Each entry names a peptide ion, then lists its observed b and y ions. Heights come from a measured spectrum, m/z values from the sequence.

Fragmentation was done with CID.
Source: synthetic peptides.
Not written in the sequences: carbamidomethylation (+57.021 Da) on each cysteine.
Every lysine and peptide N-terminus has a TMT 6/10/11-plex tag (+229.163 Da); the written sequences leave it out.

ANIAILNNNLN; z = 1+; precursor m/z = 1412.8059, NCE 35
(415.250 90) b2 / (528.334 240) b3 / (599.371 609) b4 / (701.358 20) y6 / (712.456 879) b5 / (814.442 10) y7 /
(825.540 639) b6 / (939.582 350) b7 / (1053.625 280) b8 / (1112.606 10) y10 / (1167.668 549) b9 / (1280.752 999) b10

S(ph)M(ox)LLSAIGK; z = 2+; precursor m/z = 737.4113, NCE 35
(376.276 80) y1 / (397.169 100) b1 / (433.297 230) y2 / (539.331 20) y8^2 / (544.204 10) b2 / (546.381 140) y3 /
(617.418 150) y4 / (657.288 999) b3 / (704.450 450) y5 / (770.372 150) b4 / (817.534 130) y6 / (857.404 20) b5 /
(928.441 20) b6 / (930.619 60) y7 / (1041.525 120) b7 / (1077.654 90) y8 / (1098.547 30) b8

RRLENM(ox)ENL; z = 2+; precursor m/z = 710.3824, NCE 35
(587.814 599) b7^2 / (636.266 400) y5 / (644.835 999) b8^2 / (655.456 200) b3 / (784.499 200) b4